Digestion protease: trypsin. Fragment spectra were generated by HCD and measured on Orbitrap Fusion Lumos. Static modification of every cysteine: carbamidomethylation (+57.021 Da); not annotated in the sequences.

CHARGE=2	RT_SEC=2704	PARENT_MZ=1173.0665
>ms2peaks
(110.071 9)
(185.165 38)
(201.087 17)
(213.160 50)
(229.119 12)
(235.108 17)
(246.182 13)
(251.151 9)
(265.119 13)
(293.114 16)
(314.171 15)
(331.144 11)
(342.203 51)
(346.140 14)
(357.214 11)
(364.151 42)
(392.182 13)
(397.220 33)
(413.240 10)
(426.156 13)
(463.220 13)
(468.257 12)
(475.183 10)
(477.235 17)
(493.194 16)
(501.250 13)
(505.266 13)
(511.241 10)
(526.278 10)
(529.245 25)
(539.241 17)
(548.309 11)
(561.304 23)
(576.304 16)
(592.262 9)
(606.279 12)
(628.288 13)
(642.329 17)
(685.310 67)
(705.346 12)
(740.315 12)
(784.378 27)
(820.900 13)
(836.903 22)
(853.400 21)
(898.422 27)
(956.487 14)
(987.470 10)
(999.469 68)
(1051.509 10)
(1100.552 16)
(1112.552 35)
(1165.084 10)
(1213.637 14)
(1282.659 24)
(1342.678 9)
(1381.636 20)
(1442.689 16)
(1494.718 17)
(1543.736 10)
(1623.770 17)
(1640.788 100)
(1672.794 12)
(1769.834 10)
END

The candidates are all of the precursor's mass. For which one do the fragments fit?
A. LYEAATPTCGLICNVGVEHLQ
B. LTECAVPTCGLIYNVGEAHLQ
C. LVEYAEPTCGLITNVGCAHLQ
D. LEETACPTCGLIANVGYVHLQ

C, sequence LVEYAEPTCGLITNVGCAHLQ.

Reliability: 99%
Labelled peaks:
- 110.071: H immonium
- 185.165: a2
- 201.087: internal AE
- 213.160: b2
- 229.119: internal VE
- 235.108: internal YA
- 251.151: internal HL
- 265.119: internal EY-CO
- 293.114: internal EY
- 331.144: internal CGL
- 342.203: b3
- 346.140: internal EYA-H2O
- 364.151: internal EYA
- 392.182: internal VEY
- 397.220: y3
- 426.156: internal GCAH
- 463.220: internal VEYA
- 468.257: y4
- 493.194: internal EYAE
- 505.266: b4
- 529.245: internal PTCGL
- 548.309: a5
- 576.304: b5
- 628.288: y5
- 642.329: internal PTCGLI
- 685.310: y6
- 705.346: b6
- 784.378: y7
- 820.900: y15++
- 898.422: y8
- 999.469: y9
- 1112.552: y10
- 1282.659: y12
- 1442.689: y13
- 1543.736: y14
- 1623.770: y15-NH3
- 1640.788: y15
- 1769.834: y16